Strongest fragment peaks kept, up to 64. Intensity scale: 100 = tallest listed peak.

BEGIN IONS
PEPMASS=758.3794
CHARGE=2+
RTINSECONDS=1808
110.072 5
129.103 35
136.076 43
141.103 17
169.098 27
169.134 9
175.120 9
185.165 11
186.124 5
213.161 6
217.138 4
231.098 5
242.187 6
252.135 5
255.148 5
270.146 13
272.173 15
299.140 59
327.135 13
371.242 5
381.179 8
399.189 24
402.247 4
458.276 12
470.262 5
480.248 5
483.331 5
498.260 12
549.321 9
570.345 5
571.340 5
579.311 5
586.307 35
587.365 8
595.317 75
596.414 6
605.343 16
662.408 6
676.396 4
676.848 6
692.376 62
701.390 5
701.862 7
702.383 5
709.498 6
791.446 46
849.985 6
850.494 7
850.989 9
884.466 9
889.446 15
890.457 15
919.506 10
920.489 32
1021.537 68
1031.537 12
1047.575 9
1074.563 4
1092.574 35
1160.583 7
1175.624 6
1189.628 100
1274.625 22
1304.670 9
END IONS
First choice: YYPATEVSFSVPR
Assignment confidence: very high
Modifications: none
Formula: C71H102N16O21
Calculated monoisotopic mass: 1514.7405 Da
Share of listed intensity explained: 70%
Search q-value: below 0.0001
Species: Nitratidesulfovibrio vulgaris
Measured neutral mass: 1514.744 Da
Stretches of unproven order: none
Ion assignments: y1 = 175.120, y2 = 272.173, y3 = 371.242, y4 = 458.276, y5 = 605.343, y6 = 692.376, y7 = 791.446, y8 = 920.489, y9 = 1021.537, y10 = 1092.574, y11 = 1189.628, y11^2 = 595.317, y12^2 = 676.848, b2 = 327.135, y2-NH3 = 255.148, y10-H2O = 1074.563, y11-H2O^2 = 586.307, a2 = 299.140, internal-PA-CO = 141.103, internal-PA = 169.098, internal-TE = 231.098, internal-PAT-H2O = 252.135, internal-PAT = 270.146, internal-PATE = 399.189, internal-PATEV = 498.260, Imm-Y = 136.076
Likely co-fragmented peptide: LVEQQQELFNLR/2 at m/z 758.92, with b2 = 213.161, y3 = 402.247, b4 = 470.262, y4 = 549.321, y7 = 919.506, y9 = 1175.624, y10 = 1304.670

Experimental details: The study's record names Nitratidesulfovibrio vulgaris str. Hildenborough and Methanococcus maripaludis S2. Experimental condition: material: whole cells; medium: CCMA medium, anaerobic, 37 °C; time: stationary phase. Digestion protease: trypsin. Run on Orbitrap Exploris 480, fragmented with HCD.